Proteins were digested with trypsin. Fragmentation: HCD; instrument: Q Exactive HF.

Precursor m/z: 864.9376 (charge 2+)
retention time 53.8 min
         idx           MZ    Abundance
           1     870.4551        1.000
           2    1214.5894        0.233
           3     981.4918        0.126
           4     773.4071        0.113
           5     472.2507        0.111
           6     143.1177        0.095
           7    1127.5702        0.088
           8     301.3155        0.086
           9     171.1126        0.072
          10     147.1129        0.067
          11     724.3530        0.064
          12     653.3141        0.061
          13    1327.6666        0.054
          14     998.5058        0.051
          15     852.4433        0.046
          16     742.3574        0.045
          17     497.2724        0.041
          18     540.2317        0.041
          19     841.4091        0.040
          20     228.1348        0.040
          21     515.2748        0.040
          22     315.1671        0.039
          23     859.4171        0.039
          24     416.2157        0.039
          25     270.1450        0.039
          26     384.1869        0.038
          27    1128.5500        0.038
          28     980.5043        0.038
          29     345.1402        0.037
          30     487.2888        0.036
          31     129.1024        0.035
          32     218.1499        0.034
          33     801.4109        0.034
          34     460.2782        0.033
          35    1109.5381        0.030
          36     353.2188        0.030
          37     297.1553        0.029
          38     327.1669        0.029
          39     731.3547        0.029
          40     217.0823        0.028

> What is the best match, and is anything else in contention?
AVGSSLSEQPPSEELAK 99%

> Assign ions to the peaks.
ion	m/z
y1	147.11
y2	218.15
y4	460.28
y7	773.41
y8	870.46
y9	998.51
y10	1127.57
y11	1214.59
y12	1327.67
b2	171.11
b3	228.13
b4	315.17
b6	515.27
b8	731.35
b9	859.42
y1-H2O	129.10
y8-H2O	852.44
y9-H2O	980.50
y9-NH3	981.49
y10-H2O	1109.54
y14-H2O^2	742.36
b4-H2O	297.16
b5-H2O	384.19
b6-H2O	497.27
b9-H2O	841.41
a2	143.12
a6	487.29
SE internal	217.08
SEQ internal	345.14
PPSEE internal	540.23
PPSEEL internal	653.31

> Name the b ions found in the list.
b2, b3, b4, b6, b8 and b9.

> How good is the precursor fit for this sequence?
Calc. m/z 864.9362, error +1.7 ppm.

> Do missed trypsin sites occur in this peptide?
No missed sites.